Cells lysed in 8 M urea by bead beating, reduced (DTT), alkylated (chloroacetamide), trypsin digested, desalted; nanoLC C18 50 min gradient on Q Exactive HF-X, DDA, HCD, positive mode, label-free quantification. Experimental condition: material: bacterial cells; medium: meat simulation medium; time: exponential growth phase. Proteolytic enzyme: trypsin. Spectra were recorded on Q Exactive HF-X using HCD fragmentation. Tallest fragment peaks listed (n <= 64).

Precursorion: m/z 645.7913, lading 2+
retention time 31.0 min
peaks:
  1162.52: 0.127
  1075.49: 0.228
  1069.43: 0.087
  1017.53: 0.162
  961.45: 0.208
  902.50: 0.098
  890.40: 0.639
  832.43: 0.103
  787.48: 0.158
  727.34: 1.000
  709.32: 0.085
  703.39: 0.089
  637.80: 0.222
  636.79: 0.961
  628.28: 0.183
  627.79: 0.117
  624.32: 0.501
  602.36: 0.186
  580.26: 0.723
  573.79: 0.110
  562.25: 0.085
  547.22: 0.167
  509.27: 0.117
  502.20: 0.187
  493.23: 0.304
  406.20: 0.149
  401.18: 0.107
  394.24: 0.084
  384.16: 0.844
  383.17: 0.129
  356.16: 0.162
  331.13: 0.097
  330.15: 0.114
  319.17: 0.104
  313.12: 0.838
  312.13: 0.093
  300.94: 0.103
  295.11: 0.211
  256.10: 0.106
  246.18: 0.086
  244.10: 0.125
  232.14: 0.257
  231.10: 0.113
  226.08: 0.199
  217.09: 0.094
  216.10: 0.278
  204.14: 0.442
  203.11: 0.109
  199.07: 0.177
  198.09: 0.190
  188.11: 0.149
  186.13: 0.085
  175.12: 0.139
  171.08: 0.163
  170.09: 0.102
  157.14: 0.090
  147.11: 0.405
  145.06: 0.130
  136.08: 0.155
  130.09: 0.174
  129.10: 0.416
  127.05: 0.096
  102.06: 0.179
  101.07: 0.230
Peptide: QSNAYFSSSDGK (confidence 0.99)
PTMs: none; Molecular formula: C54H79N15O22; Calculated mass: 1289.5524 Da; Mass error: +12.1 ppm; Intensity explained: 67%; Backbone bonds with an ion: 11 of 11; From protein: Cellobiose phosphorylase (MX635_02795, A0AAW8R793); Precursor neutral mass: 1289.568 Da
Fragment annotation:
y1: 147.11
y2: 204.14
y3: 319.17
y4: 406.20
y5: 493.23
y6: 580.26
y7: 727.34
y8: 890.40
y9: 961.45
y10: 1075.49
y11: 1162.52
b2: 216.10
b3: 330.15
b4: 401.18
y1-H2O: 129.10
y1-NH3: 130.09
y2-H2O: 186.13
y6-H2O: 562.25
y7-H2O: 709.32
b2-H2O: 198.09
b2-NH3: 199.07
b3-H2O: 312.13
b3-NH3: 313.12
b4-H2O: 383.17
b4-NH3: 384.16
b5-NH3: 547.22
b10-H2O: 1069.43
a1: 101.07
a2: 188.11
parent-H2O^2: 636.79
immonium Y: 136.08